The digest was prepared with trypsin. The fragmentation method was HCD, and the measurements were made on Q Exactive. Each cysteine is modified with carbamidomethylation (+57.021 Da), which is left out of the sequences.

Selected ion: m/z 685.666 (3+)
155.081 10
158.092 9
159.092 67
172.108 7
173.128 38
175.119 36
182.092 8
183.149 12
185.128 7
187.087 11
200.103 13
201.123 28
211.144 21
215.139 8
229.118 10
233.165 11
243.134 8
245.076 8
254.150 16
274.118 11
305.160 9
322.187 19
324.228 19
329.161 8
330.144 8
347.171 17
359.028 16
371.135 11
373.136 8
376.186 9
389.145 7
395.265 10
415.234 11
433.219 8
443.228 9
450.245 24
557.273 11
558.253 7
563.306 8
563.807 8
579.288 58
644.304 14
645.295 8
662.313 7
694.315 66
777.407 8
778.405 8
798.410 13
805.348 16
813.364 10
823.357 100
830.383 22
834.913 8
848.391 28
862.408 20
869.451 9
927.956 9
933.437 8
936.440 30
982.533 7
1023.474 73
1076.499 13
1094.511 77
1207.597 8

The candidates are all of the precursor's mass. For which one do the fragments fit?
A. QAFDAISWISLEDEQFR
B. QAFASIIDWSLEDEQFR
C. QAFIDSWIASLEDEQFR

C; QAFIDSWIASLEDEQFR.

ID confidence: 99%
Peak identities:
158.092  y(1)-NH3
159.092  immonium W
172.108  a(2)
173.128  internal SL-CO
175.119  y(1)
182.092  b(2)-H2O
185.128  internal IA
200.103  b(2)
201.123  internal SL
215.139  internal LE-CO
229.118  internal ID
243.134  internal LE
245.076  internal ED
274.118  internal SW
305.160  y(2)-NH3
322.187  y(2)
329.161  b(3)-H2O
330.144  b(3)-NH3
347.171  b(3)
371.135  internal DSW-H2O
373.136  internal DEQ
376.186  internal FID
389.145  internal DSW
433.219  y(3)-NH3
443.228  b(4)-NH3
450.245  y(3)
557.273  b(5)-H2O
558.253  b(5)-NH3
579.288  y(4)
644.304  b(6)-H2O
662.313  b(6)
694.315  y(5)
805.348  y(6)-H2O
823.357  y(6)
830.383  b(7)-H2O
848.391  b(7)
936.440  y(7)
1023.474  y(8)
1076.499  y(9)-H2O
1094.511  y(9)
1207.597  y(10)